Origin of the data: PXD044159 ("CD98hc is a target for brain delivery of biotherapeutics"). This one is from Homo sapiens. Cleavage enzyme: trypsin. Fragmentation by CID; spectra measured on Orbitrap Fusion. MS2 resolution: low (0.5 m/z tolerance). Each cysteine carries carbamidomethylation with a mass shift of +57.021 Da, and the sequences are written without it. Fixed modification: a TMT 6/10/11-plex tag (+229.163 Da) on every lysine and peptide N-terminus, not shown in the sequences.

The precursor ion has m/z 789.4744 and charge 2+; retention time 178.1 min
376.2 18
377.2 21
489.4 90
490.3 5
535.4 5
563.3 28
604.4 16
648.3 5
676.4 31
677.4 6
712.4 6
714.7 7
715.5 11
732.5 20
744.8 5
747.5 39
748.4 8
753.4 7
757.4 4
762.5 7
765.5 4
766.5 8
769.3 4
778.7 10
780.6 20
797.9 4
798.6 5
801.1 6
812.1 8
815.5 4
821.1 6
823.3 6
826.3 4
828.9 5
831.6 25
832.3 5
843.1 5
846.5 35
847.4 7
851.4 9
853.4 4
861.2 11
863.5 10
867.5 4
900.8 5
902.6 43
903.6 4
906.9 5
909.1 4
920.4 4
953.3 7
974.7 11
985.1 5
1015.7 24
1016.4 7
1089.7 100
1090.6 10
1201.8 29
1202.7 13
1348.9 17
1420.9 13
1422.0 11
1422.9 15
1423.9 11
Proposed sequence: FWLAVQDLK 99%
Mods: only the fixed ones | Molecular formula: C71[13C]8H122N14[15N]2O17 | Calculated mass: 1576.9383 Da | Precursor error: -2.6 ppm | Intensity explained: 70% | Bond coverage: 8 of 8 | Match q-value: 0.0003 | Protein: Regulator of G-protein signaling 6 (RGS6, P49758) | Location: 365-373
Peak labels:
  1089.7 b7
  489.4 y2
  902.6 y6
  747.5 b4
  846.5 b5
  676.4 b3
  1201.8 y8
  563.3 b2
  831.6 y5
  1015.7 y7
  377.2 b1
  732.5 y4
  780.6 prec-H2O 2+
  376.2 y1
  604.4 y3
  1202.7 b8
  715.5 y4-NH3
  974.7 b6
  1090.6 b7 M+1
  748.4 b4 M+1
  847.4 b5 M+1
  677.4 b3 M+1
  535.4 a2
  490.3 y2 M+1
  903.6 y6 M+1